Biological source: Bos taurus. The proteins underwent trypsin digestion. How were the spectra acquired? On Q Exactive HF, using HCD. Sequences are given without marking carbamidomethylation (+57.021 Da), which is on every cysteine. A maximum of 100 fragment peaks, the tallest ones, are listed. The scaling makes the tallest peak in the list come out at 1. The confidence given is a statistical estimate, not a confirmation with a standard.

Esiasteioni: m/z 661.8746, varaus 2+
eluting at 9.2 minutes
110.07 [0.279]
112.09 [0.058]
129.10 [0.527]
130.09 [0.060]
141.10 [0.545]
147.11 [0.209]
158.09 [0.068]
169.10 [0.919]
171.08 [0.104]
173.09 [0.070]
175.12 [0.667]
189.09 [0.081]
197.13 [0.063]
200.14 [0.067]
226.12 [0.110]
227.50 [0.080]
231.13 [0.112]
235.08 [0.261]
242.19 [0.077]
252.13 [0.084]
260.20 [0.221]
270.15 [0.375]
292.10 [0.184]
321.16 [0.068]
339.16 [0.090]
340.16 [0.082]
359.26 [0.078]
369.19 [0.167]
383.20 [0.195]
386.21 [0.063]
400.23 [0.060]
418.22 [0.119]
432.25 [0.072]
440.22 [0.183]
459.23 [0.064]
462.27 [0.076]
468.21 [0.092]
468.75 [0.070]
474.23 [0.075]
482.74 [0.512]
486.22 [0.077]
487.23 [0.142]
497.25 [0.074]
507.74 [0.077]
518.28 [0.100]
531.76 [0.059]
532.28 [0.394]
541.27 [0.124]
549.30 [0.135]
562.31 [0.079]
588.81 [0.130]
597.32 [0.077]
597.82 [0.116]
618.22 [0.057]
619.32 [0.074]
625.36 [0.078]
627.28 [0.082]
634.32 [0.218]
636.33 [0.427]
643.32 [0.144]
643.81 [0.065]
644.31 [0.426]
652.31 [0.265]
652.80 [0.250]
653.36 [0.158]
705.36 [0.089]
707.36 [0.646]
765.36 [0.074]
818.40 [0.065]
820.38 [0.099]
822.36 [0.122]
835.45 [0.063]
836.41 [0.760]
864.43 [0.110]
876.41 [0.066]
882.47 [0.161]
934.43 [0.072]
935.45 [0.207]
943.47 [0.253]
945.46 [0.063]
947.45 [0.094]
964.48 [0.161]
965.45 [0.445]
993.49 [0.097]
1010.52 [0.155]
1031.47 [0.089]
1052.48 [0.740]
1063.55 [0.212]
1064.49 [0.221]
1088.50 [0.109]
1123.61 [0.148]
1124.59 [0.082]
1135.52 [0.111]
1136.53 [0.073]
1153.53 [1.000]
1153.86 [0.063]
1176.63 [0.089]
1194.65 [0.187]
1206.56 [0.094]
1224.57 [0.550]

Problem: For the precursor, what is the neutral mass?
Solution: Subtract 1.00728 from the m/z and multiply the result by 2: 1321.735 Da.

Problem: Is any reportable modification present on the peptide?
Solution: No, none to report.

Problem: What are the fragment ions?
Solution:
y1 +K 147.11
y2 +L 260.20
y3 +V 359.26
y5 +HE 625.36
y7 +EQ 882.47
y8 +Q 1010.52
y9 +L 1123.61
y9++ 562.31
y10 +A 1194.65
y10++ 597.82
b2 +KA 200.14
b7 835.45
b7++ 418.22
b8 +E 964.48
b8++ 482.74
b9 +V 1063.55
b9++ 532.28
b10 +L 1176.63
b10++ 588.81
y1-H2O 129.10
y1-NH3 130.09
y2-H2O 242.19
y8-NH3 993.49
y8-NH3++ 497.25
b7-NH3 818.40
b8-NH3 947.45
b8-NH3++ 474.23
p-NH3++ 653.36
immonium H 110.07

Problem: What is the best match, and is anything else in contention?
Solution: KALQEQHEVLK, 99%

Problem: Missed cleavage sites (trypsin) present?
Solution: Uncut after K1; total 1.

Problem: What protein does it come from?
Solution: Periplakin (PPL, F1N2K8), residues 593 to 603.